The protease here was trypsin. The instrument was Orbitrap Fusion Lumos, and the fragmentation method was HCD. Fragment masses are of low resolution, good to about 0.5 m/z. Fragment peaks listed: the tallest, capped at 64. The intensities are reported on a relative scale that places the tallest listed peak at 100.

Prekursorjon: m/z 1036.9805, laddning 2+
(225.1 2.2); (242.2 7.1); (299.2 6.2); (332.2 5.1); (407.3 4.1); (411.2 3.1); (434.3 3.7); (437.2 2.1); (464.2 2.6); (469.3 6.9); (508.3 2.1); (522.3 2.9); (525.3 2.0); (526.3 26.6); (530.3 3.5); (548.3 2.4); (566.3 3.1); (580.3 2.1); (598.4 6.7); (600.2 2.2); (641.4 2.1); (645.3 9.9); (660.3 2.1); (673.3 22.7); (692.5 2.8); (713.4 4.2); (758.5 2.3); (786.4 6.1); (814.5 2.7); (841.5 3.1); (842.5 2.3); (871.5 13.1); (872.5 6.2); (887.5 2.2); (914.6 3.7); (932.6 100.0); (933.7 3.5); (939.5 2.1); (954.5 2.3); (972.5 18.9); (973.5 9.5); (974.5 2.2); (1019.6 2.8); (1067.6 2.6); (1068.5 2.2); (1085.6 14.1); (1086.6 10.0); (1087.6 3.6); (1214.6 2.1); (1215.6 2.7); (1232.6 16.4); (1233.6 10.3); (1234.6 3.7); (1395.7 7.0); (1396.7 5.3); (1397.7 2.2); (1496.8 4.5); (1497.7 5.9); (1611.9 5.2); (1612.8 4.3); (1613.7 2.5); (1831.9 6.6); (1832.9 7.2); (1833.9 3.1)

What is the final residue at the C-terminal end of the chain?
Lysine (K)

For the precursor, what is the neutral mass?
Taking the proton mass 1.00728 off the m/z and then multiplying by 2 gives 2071.946 Da.

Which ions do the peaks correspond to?
mz,ion
332.2,y3
469.3,y4
598.4,y5
713.4,y6
814.5,y7
871.5,y8
972.5,y9
1085.6,y10
1232.6,y11
1395.7,y12
1496.8,y13
1611.9,y14
1831.9,y16
242.2,b2
299.2,b3
841.5,b7
580.3,y5-H2O
954.5,y9-H2O
1067.6,y10-H2O
1214.6,y11-H2O
1215.6,y11-NH3
225.1,b2-NH3
660.3,b6-H2O
434.3,a4
872.5,y8 iso1
973.5,y9 iso1
1086.6,y10 iso1
1233.6,y11 iso1
1396.7,y12 iso1
1612.8,y14 iso1
1832.9,y16 iso1

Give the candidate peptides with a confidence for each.
1. LQGYDTYFLTGTDEHGQK | 99%

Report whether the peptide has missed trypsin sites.
None present.

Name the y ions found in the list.
y3, y4, y5, y6, y7, y8, y9, y10, y11, y12, y13, y14 and y16.